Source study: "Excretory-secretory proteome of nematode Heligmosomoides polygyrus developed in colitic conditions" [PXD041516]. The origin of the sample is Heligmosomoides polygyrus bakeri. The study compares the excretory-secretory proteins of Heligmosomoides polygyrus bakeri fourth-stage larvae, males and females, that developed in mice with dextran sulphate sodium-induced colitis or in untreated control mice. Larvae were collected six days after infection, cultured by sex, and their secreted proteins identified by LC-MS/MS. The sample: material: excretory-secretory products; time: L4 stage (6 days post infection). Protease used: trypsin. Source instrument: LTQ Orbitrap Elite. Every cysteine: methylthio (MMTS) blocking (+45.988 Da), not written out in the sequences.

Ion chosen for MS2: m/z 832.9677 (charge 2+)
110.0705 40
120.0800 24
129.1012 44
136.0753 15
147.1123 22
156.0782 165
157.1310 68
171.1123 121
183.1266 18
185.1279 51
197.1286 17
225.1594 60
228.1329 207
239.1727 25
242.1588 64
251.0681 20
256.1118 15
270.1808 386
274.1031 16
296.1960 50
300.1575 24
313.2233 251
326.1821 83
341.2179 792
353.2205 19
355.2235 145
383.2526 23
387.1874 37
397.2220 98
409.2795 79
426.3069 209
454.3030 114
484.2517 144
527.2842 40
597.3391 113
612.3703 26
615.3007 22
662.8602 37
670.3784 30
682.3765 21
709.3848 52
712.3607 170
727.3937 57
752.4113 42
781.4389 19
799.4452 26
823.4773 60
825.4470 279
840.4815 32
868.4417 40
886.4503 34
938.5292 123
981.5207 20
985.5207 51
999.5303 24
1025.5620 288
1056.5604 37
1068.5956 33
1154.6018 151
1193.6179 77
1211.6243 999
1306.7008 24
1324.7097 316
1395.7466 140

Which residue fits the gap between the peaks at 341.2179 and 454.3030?
The spacing of 113.0851 matches leucine or isoleucine (L/I), whose residue mass is 113.0841.

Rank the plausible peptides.
IGVAIGESILDLSAVAH (99%)

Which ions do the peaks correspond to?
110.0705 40 immonium H
120.0800 24 unassigned
129.1012 44 unassigned
136.0753 15 unassigned
147.1123 22 unassigned
156.0782 165 y1
157.1310 68 unassigned
171.1123 121 b2
183.1266 18 unassigned
185.1279 51 int AI
197.1286 17 unassigned
225.1594 60 unassigned
228.1329 207 int GVA
239.1727 25 unassigned
242.1588 64 unassigned
251.0681 20 unassigned
256.1118 15 unassigned
270.1808 386 b3
274.1031 16 int GES
296.1960 50 unassigned
300.1575 24 int IGE
313.2233 251 a4
326.1821 83 y3
341.2179 792 b4
353.2205 19 unassigned
355.2235 145 unassigned
383.2526 23 unassigned
387.1874 37 int IGES
397.2220 98 y4
409.2795 79 unassigned
426.3069 209 a5
454.3030 114 b5
484.2517 144 y5
527.2842 40 unassigned
597.3391 113 y6
612.3703 26 unassigned
615.3007 22 unassigned
662.8602 37 y13^2+
670.3784 30 unassigned
682.3765 21 unassigned
709.3848 52 b8-H2O
712.3607 170 y7
727.3937 57 b8
752.4113 42 unassigned
781.4389 19 unassigned
799.4452 26 unassigned
823.4773 60 unassigned
825.4470 279 y8
840.4815 32 b9
868.4417 40 unassigned
886.4503 34 unassigned
938.5292 123 y9
981.5207 20 unassigned
985.5207 51 unassigned
999.5303 24 unassigned
1025.5620 288 y10
1056.5604 37 unassigned
1068.5956 33 b11
1154.6018 151 y11
1193.6179 77 y12-H2O
1211.6243 999 y12
1306.7008 24 y13-H2O
1324.7097 316 y13
1395.7466 140 y14